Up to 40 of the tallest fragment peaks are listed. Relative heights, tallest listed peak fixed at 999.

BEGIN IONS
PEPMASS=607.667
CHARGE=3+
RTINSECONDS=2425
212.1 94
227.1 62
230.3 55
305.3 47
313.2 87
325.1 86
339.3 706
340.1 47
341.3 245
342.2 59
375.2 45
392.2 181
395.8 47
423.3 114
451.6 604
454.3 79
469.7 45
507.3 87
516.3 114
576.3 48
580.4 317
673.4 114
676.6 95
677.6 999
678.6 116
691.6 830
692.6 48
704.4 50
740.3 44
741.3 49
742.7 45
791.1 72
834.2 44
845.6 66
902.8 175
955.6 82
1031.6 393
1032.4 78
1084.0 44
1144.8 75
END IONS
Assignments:
y3^2	339.3
b1	392.2
b6^2	423.3
y1 or b7^2	451.6
b8-H2O^2	507.3
b8^2	516.3
b3	576.3
y2	580.4
b4-H2O	673.4
y3	677.6
y3 13C	678.6
b4	691.6
b4 13C	692.6
b6	845.6
b7 or y5-NH3	902.8
b8	1031.6
b9	1144.8
Hits:
1. [+304.2071]-SPSDPGGELPEK[+304.2071] | 99%
Modifications: a TMTpro tag on the N-terminus and a TMTpro tag on K12
Formula: C67[13C]14H131N15[15N]4O27
Backbone bonds with an ion: 7 of 11
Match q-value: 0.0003
Species: Mus musculus
Observed mass: 1819.979 Da
Order not shown by the fragments: P2-S3, P5-G6, G7-E8, E11-K12

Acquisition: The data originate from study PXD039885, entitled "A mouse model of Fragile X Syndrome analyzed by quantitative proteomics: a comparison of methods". This sample is of Mus musculus origin. The study compares seven quantitative proteomics strategies (label-free DDA, BoxCar, DIA, and several TMTpro methods including MS2, SPS-MS3, real-time search and complementary ion quantification) on cerebellum from wild type and Fmr1 knockout mice, a model of Fragile X Syndrome. Four biological replicates per genotype, each pooled from three mice, were prepared. In TMT runs all samples of both genotypes are multiplexed in one run. Sample details: material: cerebellum; tmt mix: wild type and Fmr1 knockout. Protease: trypsin. Mass spectrometer: Orbitrap Eclipse. Fragmentation method: HCD. The fragment scans are low resolution (about ±0.5 m/z).